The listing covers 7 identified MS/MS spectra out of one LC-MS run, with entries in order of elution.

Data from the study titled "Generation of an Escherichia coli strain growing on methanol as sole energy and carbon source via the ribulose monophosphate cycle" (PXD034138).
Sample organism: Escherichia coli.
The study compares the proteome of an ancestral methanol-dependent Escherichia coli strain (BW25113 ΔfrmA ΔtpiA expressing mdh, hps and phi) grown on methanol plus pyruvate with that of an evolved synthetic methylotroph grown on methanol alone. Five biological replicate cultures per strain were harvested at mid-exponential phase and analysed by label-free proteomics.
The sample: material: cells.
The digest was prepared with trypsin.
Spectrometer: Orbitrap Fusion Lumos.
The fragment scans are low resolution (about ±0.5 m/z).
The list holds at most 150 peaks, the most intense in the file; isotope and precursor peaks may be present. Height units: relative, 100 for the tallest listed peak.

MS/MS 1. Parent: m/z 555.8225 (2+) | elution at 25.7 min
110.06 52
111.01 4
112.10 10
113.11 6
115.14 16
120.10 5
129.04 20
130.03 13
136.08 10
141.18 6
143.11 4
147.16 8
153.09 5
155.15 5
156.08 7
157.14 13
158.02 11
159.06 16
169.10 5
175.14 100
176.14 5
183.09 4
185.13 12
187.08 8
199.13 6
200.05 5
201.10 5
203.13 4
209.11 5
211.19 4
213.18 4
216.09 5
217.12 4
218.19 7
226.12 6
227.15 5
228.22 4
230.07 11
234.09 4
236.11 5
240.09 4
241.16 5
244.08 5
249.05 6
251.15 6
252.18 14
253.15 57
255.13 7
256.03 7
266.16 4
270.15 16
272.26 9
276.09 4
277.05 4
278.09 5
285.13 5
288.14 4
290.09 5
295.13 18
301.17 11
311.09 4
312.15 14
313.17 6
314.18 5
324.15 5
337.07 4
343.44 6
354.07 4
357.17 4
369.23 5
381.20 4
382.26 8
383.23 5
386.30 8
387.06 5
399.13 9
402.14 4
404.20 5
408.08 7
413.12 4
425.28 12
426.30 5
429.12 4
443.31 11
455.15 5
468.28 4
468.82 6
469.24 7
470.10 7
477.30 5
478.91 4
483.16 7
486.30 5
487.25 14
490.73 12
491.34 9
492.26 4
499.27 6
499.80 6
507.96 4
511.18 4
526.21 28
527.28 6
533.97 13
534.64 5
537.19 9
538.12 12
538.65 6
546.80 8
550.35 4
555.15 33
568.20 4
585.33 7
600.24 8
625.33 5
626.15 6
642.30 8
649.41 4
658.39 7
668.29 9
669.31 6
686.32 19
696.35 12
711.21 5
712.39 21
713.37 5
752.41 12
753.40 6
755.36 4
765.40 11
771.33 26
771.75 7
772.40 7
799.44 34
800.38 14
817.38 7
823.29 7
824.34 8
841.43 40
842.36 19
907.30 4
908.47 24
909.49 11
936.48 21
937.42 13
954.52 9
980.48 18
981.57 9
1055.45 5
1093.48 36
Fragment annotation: 175.14 = y1; 253.15 = b2-NH3; 110.06 = imm. H; 841.43 = y7; 799.44 = b7; 526.21 = y4; 908.47 = a8; 936.48 = b8; 712.39 = y6; 842.36 = y7 isotope; 686.32 = b6; 295.13 = y2-NH3; 980.48 = y8-NH3; 270.15 = b2; 312.15 = y2; 252.18 = b2-H2O; 800.38 = b7 isotope; 157.14 = y1-H2O; 937.42 = b8 isotope; 425.28 = y3; 981.57 = y8-NH3 isotope; 668.29 = b6-H2O; 399.13 = b3; 382.26 = b3-NH3; 585.33 = b5; 469.24 = b4-NH3; 527.28 = y4 isotope; 625.33 = y5; 486.30 = b4; 713.37 = y6 isotope; 468.28 = b4-H2O; 381.20 = b3-H2O
Putative peptide: IRESVTIHR
ID confidence: very strong
Backbone bonds with an ion: 7 of 8 | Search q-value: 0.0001 | Protein's organism: Escherichia coli

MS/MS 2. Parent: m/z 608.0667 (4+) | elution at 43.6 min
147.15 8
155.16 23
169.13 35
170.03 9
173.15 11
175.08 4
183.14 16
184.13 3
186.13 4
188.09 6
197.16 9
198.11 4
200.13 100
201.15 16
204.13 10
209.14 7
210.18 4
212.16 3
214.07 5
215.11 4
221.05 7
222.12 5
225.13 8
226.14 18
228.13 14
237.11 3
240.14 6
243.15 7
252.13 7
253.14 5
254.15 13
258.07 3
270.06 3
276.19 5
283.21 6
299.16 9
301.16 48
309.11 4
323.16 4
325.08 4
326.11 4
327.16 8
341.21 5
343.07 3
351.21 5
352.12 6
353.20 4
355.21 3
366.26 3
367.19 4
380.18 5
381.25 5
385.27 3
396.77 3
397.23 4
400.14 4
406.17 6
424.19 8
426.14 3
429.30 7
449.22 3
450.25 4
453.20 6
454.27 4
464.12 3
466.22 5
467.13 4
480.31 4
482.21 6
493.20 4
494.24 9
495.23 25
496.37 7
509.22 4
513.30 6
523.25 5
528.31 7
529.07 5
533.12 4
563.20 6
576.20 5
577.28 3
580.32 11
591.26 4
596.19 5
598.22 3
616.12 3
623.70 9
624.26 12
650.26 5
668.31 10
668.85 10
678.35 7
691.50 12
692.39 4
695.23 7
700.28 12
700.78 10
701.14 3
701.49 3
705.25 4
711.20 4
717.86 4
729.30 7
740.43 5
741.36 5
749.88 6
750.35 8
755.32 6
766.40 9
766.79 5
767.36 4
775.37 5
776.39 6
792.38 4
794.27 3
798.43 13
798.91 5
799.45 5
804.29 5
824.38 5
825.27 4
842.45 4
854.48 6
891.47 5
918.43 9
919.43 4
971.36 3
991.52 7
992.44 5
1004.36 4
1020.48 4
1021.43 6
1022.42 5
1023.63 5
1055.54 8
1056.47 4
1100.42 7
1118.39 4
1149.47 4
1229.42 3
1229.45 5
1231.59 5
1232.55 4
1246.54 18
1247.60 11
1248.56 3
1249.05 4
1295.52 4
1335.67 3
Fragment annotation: 1246.54 = y10; 183.14 = b2-H2O; 624.26 = y10++; 1247.60 = y10 isotope; 173.15 = a2; 700.78 = y18+++; 147.15 = y1; 1055.54 = b10; 729.30 = b7; 1021.43 = y8; 1022.42 = y8 isotope; 276.19 = y2; 1056.47 = b10 isotope; 1149.47 = y9
Putative peptide: AEEKGTLIVNKPQSLRDC(+57.02)NEK
ID confidence: strong
Backbone bonds with an ion: 8 of 20 | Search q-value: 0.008 | Protein's organism: Escherichia coli

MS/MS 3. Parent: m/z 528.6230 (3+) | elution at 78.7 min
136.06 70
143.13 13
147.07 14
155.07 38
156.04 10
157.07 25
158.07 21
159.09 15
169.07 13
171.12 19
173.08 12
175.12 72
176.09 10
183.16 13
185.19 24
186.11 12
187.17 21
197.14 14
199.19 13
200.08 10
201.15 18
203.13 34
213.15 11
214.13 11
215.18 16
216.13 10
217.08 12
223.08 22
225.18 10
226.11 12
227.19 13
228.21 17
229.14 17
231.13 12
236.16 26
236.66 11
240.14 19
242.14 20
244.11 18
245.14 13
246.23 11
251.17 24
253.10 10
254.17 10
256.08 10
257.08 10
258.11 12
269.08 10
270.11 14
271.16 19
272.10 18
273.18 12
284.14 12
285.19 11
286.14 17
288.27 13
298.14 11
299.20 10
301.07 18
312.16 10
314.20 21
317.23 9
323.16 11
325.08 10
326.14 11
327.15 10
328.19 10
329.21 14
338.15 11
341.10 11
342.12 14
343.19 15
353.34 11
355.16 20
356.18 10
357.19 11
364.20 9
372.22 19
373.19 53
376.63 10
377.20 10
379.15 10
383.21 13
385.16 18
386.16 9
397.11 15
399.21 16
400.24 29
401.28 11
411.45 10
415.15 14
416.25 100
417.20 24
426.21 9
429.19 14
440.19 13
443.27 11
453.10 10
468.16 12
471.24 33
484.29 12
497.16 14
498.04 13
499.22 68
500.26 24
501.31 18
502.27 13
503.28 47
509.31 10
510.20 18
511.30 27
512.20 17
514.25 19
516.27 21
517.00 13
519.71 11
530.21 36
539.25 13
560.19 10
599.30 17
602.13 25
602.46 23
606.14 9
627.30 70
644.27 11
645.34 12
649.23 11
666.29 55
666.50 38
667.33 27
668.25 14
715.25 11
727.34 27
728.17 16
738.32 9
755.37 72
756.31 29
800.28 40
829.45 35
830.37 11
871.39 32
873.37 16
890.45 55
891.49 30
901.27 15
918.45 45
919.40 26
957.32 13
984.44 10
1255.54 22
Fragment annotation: 416.25 = y4; 175.12 = y1; 755.37 = b6; 136.06 = imm. Y; 627.30 = b5; 499.22 = b4; 666.29 = y6; 918.45 = b7; 829.45 = y7; 400.24 = b3; 756.31 = b6 isotope; 511.30 = y5-H2O; 919.40 = b7 isotope; 157.07 = y1-H2O; 417.20 = y4 isotope; 500.26 = b4 isotope; 271.16 = y2-NH3; 372.22 = a3; 399.21 = y4-NH3; 159.09 = imm. W; 383.21 = b3-NH3; 288.27 = y2; 830.37 = y7 isotope; 214.13 = b2
Putative peptide: RGWVQQYHIGALR
ID confidence: very strong
Backbone bonds with an ion: 9 of 12 | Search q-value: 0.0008 | Protein's organism: Escherichia coli

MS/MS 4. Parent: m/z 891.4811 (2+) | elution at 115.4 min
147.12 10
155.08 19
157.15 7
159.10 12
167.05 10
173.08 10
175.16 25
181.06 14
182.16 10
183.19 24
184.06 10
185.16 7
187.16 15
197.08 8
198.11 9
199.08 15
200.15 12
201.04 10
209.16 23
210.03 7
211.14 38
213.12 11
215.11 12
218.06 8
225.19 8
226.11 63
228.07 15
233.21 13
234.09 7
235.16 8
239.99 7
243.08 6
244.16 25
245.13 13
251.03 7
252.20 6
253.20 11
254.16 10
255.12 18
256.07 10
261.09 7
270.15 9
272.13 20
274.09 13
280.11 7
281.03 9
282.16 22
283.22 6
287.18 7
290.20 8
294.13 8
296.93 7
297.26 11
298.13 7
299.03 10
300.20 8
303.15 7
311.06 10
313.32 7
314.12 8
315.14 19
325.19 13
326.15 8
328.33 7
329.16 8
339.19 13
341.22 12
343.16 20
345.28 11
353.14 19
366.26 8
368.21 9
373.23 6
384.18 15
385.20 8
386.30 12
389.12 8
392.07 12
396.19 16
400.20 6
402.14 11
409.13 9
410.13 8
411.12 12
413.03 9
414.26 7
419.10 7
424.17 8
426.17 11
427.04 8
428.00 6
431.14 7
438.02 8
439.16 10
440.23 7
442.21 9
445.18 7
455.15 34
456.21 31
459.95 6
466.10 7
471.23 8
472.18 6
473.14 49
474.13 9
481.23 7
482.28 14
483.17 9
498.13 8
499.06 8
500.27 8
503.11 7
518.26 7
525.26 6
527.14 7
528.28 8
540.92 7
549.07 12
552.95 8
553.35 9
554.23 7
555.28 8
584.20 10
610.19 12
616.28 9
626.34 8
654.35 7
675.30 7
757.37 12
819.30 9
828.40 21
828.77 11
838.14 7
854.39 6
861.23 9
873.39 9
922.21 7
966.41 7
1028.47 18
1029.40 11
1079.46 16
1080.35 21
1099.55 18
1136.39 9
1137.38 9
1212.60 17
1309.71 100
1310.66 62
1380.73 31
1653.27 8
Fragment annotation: 1309.71 = y13; 1310.66 = y13 isotope; 473.14 = b5; 455.15 = b5-H2O; 1380.73 = y14; 175.16 = y1; 828.40 = y8; 272.13 = y2; 343.16 = y3; 1028.47 = y10; 255.12 = y2-NH3; 1099.55 = y11; 1212.60 = y12; 384.18 = b4-H2O; 274.09 = b3; 325.19 = y3-H2O; 159.10 = b2; 757.37 = y7; 402.14 = b4; 1029.40 = y10 isotope; 474.13 = b5 isotope; 626.34 = y6; 445.18 = a5; 157.15 = y1-H2O
Putative peptide: SADKAPLAAEAMGIIAPR
ID confidence: very strong
Backbone bonds with an ion: 13 of 17 | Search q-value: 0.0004 | Protein's organism: Escherichia coli

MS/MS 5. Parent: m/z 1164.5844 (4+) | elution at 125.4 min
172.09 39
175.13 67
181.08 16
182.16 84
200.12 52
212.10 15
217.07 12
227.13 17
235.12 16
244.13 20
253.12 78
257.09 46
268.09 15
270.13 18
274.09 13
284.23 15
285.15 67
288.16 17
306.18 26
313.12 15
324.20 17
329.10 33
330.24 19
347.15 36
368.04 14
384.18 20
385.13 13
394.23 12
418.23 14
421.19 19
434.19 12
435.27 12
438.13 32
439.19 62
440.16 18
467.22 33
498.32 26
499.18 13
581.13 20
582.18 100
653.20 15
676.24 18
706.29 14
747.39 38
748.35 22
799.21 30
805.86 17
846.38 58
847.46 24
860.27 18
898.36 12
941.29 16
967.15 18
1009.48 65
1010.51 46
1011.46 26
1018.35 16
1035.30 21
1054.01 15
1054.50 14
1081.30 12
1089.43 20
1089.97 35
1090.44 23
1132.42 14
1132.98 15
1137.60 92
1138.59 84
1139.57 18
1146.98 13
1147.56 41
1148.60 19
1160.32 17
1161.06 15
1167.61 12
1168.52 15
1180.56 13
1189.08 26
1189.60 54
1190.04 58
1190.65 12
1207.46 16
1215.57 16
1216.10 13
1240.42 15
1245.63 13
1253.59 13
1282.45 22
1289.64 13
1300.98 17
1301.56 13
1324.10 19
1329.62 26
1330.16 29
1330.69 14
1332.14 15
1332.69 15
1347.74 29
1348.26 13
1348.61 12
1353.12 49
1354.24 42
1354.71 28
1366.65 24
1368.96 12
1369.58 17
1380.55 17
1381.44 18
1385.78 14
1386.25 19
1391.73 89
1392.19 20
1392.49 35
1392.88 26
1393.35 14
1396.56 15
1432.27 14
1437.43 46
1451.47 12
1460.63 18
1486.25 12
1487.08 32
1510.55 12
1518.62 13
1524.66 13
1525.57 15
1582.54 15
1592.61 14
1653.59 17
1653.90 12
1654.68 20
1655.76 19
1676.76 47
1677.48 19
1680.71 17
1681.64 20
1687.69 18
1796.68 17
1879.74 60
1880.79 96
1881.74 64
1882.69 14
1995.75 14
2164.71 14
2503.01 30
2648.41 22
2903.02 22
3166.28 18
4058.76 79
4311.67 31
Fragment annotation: 582.18 = b5-NH3; 1137.60 = y9; 1391.73 = y36+++; 182.16 = b2-H2O; 1138.59 = y9 isotope; 175.13 = y1; 1009.48 = y8; 1879.74 = y16; 846.38 = y7; 1189.60 = y20++; 200.12 = b2; 1353.12 = y35+++; 1676.76 = y29++; 1010.51 = y8 isotope; 1437.43 = b25++; 172.09 = a2; 747.39 = y6; 347.15 = b3; 329.10 = b3-H2O; 467.22 = b4-NH3; 1329.62 = y34+++; 1366.65 = y11; 847.46 = y7 isotope; 1282.45 = y22++; 748.35 = y6 isotope; 1035.30 = b9; 581.13 = b5-H2O; 270.13 = y2-H2O; 676.24 = y5; 1653.59 = y14; 805.86 = b14++; 288.16 = y2; 1160.32 = parent-H2O++++; 1018.35 = b9-NH3; 653.20 = b6-NH3 or b11++; 1332.14 = y23++; 1582.54 = y13; 1592.61 = y27++ or b14-NH3; 418.23 = y3-NH3; 1054.50 = b28+++; 1132.42 = y19++; 1253.59 = b22++; 435.27 = y3; 1486.25 = y38+++
Putative peptide: QAFHDASFMLRPAHQQQVADILRDPEASENDKYVALQFLR
ID confidence: very strong
Backbone bonds with an ion: 27 of 39 | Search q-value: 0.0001 | Protein's organism: Escherichia coli

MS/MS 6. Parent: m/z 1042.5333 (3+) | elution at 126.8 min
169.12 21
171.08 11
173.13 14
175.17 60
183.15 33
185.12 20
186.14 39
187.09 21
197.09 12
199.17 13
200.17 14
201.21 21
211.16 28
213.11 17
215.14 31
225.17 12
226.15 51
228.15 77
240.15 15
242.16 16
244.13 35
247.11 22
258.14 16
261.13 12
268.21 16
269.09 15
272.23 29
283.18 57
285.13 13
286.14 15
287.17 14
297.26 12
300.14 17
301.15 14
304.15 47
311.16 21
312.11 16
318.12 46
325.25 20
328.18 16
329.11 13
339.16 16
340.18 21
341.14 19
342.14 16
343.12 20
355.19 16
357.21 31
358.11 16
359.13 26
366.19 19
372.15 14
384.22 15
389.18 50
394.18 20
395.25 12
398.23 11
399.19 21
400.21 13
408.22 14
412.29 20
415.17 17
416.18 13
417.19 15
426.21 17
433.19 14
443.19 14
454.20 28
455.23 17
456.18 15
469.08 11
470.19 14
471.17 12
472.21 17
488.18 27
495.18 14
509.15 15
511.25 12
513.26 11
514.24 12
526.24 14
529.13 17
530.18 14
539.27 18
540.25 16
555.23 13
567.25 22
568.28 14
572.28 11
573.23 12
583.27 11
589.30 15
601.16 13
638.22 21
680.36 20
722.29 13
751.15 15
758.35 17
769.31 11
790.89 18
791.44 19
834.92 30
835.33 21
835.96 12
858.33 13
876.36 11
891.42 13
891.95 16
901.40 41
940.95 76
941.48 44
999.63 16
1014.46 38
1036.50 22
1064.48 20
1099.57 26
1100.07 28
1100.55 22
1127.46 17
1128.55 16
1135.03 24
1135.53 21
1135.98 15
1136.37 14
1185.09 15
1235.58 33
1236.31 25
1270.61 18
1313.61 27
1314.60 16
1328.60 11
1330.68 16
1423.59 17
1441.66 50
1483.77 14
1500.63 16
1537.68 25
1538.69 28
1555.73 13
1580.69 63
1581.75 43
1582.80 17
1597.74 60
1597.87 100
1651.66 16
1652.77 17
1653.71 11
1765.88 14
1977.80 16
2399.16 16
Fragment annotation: 1597.87 = y15; 228.15 = b2; 940.95 = y18++; 175.17 = y1; 304.15 = y2; 901.40 = y8-NH3; 1235.58 = y24++; 357.21 = b3; 834.92 = y16++; 454.20 = b4-H2O; 211.16 = b2-NH3; 1313.61 = y12-NH3; 1099.57 = y21++; 1135.03 = y22++; 340.18 = b3-NH3; 472.21 = b4; 415.17 = y3-H2O; 758.35 = b7; 1314.60 = y12-NH3 isotope; 1330.68 = y12; 339.16 = b3-H2O; 891.95 = y17++; 589.30 = y4; 286.14 = y2-H2O; 751.15 = y14++ or y22-H2O+++; 433.19 = y3; 200.17 = a2; 1483.77 = y14-NH3; 511.25 = b5-H2O; 572.28 = y4-NH3
Putative peptide: LNEDGKTVAAMDVLAPGIGEIIGGSQREER
ID confidence: very strong
Backbone bonds with an ion: 16 of 29 | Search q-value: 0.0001 | Protein's organism: Escherichia coli

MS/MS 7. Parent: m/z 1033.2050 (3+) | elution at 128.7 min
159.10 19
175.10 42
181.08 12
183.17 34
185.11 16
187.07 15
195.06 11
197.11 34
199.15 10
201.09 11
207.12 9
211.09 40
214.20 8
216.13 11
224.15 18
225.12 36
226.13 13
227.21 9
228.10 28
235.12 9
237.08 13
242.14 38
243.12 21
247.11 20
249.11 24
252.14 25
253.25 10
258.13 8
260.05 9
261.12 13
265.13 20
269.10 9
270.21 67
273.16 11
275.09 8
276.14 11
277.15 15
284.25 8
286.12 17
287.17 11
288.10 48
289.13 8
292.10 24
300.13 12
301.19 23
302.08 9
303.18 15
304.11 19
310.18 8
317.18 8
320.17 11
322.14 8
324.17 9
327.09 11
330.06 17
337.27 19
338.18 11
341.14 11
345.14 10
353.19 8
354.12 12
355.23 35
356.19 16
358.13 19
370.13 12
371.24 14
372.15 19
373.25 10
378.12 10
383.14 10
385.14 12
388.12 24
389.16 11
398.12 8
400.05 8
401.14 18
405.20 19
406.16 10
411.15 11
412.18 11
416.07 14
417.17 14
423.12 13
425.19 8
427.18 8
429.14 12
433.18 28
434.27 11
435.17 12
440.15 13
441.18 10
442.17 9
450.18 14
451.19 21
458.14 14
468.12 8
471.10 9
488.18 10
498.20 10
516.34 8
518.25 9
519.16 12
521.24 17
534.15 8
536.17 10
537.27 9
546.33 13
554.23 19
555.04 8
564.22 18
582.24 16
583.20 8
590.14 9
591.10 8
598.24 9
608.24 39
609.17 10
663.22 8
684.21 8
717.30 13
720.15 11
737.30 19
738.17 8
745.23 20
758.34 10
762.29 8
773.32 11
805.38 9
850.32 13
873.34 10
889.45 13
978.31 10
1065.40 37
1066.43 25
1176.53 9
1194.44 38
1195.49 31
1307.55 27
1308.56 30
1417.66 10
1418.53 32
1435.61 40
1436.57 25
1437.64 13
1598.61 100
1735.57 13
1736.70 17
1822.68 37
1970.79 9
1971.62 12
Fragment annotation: 1598.61 = y13; 175.10 = y1; 1435.61 = y12; 608.24 = y5; 242.14 = b2; 1194.44 = y10; 1065.40 = y9; 1822.68 = y15; 355.23 = b3; 1195.49 = y10 isotope; 1307.55 = y11; 1066.43 = y9 isotope; 1436.57 = y12 isotope; 737.30 = y6; 521.24 = y4; 303.18 = y2; 450.18 = y3; 261.12 = y4++; 850.32 = y7; 609.17 = y5 isotope; 978.31 = y8; 1417.66 = y12-H2O; 518.25 = b4; 805.38 = b7; 738.17 = y6 isotope; 310.18 = b5++; 214.20 = a2
Putative peptide: IKLYTGEIPLFSHYQIESQIESAFQR
ID confidence: very strong
Backbone bonds with an ion: 19 of 25 | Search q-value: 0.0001 | Protein's organism: Escherichia coli